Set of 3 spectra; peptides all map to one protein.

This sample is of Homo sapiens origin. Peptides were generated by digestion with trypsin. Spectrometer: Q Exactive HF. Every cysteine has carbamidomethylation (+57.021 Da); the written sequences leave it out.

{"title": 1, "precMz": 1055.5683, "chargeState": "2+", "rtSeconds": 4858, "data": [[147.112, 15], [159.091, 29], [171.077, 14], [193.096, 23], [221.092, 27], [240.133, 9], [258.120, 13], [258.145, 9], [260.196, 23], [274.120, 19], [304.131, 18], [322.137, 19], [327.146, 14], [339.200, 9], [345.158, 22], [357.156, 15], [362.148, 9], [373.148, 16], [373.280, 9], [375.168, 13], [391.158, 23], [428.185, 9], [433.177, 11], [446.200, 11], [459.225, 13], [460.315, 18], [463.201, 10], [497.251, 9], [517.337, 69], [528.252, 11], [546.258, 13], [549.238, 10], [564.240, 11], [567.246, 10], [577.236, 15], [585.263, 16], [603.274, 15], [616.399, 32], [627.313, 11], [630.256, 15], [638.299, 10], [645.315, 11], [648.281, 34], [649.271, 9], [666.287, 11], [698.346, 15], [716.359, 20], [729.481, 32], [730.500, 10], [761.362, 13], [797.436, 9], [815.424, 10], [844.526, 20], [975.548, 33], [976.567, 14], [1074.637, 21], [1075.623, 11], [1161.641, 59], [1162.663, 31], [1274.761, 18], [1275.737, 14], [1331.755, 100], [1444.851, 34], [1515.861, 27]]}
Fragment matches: y1 +K 147.112, y2 +L 260.196, y3 +I 373.280, y4 +S 460.315, y5 +G 517.337, y6 +V 616.399, y7 +L 729.481, y8 +D 844.526, y9 +M 975.548, y10 +V 1074.637, y11 +S 1161.641, y12 +L 1274.761, y13 +G 1331.755, y14 +I 1444.851, y15 +A 1515.861, b2 +GY 221.092, b3 +T 322.137, b6 +SWA 666.287, b3-H2O 304.131, b4-H2O 391.158, b5-H2O 577.236, b6-H2O 648.281, b7-H2O 761.362, a2 193.096, internal-GLS-H2O 240.133, internal-GLS 258.145, internal-SW 274.120, internal-SWA-H2O 327.146, internal-SWA 345.158, internal-TSW-H2O 357.156, internal-TSW 375.168, internal-SVMD 433.177, internal-TSWA 446.200, internal-VMDL 459.225, immonium W 159.091
Rank 1: GYTSWAIGLSVMDLVGSILK (prob. 99%)

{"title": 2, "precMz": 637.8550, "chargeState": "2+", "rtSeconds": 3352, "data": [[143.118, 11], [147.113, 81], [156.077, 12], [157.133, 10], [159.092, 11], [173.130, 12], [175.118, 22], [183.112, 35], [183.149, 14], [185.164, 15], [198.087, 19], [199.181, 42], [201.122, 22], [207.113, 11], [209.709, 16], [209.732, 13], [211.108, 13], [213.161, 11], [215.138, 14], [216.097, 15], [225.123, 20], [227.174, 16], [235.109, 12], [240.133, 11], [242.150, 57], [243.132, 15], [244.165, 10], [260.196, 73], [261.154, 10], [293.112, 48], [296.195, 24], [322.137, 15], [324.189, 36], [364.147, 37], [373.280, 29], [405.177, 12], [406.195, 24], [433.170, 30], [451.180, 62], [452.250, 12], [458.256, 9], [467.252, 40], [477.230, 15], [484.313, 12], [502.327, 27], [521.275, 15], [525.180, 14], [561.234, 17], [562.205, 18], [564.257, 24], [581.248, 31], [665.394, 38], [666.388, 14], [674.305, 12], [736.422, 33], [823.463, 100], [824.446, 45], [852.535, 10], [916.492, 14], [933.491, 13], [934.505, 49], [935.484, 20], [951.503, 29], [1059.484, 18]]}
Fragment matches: y1 +K 147.113, y2 +I 260.196, y3 +I 373.280, y4 +E 502.327, y5 +Y 665.394, y6 +A 736.422, y7 +S 823.463, y8 +Q 951.503, b2 +[Gln->pyro-Glu]-QV 211.108, b3 +I 324.189, b4 +Q 452.250, y4-H2O 484.313, y8-H2O 933.491, y8-H2O^2 467.252, b5-H2O 521.275, a2 183.112, a3 296.195, internal-VI-CO 185.164, internal-QS-H2O 198.087, internal-II-CO 199.181, internal-AY-CO 207.113, internal-VI 213.161, internal-EI-CO 215.138, internal-QS 216.097, internal-EI-H2O 225.123, internal-II 227.174, internal-AY 235.109, internal-IQ 242.150, internal-EI 243.132, internal-YE 293.112, internal-SAY 322.137, internal-AYE 364.147, internal-YEI 406.195, internal-SAYE 451.180, internal-AYEI 477.230
Rank 1: [Gln->pyro-Glu]-QVIQSAYEIIK (prob. 99%)

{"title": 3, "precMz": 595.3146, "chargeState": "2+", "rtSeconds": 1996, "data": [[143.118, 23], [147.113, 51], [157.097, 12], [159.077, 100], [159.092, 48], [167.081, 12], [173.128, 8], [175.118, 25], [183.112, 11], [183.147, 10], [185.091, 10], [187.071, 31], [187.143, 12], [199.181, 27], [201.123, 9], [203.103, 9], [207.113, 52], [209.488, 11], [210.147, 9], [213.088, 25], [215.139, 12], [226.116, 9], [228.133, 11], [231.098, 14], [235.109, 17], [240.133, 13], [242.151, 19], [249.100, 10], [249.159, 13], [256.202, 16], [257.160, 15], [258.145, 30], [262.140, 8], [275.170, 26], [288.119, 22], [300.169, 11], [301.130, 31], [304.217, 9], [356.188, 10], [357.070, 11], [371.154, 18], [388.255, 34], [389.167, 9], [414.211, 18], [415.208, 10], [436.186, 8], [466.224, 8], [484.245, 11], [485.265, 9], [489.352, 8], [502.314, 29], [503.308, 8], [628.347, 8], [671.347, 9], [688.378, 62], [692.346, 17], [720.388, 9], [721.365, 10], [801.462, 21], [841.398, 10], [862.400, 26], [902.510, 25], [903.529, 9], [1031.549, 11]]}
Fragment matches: y1 +K 147.113, y2 +Q 275.170, y3 +I 388.255, y5 +WN 688.378, y6 +L 801.462, y7 +T 902.510, y8 +E 1031.549, b2 +SA 159.077, b3 +E 288.119, b4 +T 389.167, y2-H2O 257.160, y2-NH3 258.145, y5-NH3 671.347, b4-H2O 371.154, b5-H2O 484.245, internal-TL-CO 187.143, internal-ET-CO 203.103, internal-ET-H2O 213.088, internal-TL 215.139, internal-NI 228.133, internal-ET 231.098, internal-IQ 242.151, internal-LW 300.169, internal-WN 301.130, internal-LWN 414.211, immonium W 159.092
Rank 1: SAETLWNIQK (prob. 99%)

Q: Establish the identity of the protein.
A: L-lactate dehydrogenase C chain (LDHC, P07864).

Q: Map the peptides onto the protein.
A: QVIQSAYEIIK (233-243), GYTSWAIGLSVMDLVGSILK (246-265), SAETLWNIQK (319-328).

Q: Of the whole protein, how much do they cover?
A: 41 of its 332 residues (12%).